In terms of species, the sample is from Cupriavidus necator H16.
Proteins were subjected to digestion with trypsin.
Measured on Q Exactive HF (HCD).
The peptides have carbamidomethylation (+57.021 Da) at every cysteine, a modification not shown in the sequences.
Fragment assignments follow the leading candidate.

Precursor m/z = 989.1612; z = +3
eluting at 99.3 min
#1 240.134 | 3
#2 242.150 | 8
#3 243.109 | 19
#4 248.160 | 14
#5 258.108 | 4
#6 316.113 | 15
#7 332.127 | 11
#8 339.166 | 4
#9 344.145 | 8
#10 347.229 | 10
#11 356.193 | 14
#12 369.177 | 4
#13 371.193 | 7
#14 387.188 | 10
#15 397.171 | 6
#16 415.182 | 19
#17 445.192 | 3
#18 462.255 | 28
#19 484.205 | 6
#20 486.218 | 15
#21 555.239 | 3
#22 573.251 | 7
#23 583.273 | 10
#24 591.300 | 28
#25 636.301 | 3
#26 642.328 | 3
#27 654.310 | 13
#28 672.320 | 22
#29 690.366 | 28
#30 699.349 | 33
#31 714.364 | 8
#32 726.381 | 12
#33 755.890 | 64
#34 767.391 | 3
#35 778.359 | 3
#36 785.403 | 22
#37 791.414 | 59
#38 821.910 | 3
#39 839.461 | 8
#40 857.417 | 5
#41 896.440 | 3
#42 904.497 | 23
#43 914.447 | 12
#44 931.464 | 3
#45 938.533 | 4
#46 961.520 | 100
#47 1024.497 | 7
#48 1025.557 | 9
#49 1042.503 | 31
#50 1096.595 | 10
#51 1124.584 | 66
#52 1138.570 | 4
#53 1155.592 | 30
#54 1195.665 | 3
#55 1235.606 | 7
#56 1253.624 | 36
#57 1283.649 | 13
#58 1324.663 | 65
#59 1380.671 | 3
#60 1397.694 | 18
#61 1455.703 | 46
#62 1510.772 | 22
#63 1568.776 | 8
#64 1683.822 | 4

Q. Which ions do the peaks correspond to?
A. 248.160: y2, 347.229: y3, 462.255: y4, 591.300: y5, 690.366: y6, 791.414: y7, 904.497: y8, 961.520: y9, 1124.584: y10, 1253.624: y11, 1324.663: y12, 1455.703: y13, 1568.776: y14, 316.113: b3, 415.182: b4, 486.218: b5, 573.251: b6, 672.320: b7, 785.403: b8, 914.447: b9, 1042.503: b10, 1155.592: b11, 1283.649: b12, 1397.694: b13, 1510.772: b14, 1235.606: y11-H2O, 397.171: b4-H2O, 555.239: b6-H2O, 654.310: b7-H2O, 767.391: b8-H2O, 896.440: b9-H2O, 1024.497: b10-H2O, 1138.570: b11-NH3, 1380.671: b13-NH3, 387.188: a4, 242.150: internal QI, 243.109: internal QN, 258.108: internal EQ, 332.127: internal MAE, 344.145: internal N[Deamidated]EV, 356.193: internal IQN, 371.193: internal IEQ, 445.192: internal TVED

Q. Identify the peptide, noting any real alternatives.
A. AN[Deamidated]EVASVIEQIQNLMAEYGLTVEDVTK (confidence 0.95)

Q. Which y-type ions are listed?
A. y2, y3, y4, y5, y6, y7, y8, y9, y10, y11, y12, y13 and y14.

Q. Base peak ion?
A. The annotation at m/z 961.520 is y9, which stands for the last 9 residues (GLTVEDVTK), charge 1+.

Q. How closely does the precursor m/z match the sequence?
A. Calculated m/z: 989.1619; error: -0.7 ppm.

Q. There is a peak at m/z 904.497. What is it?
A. The annotation at m/z 904.497 is y8, which stands for the last 8 residues (LTVEDVTK), charge 1+.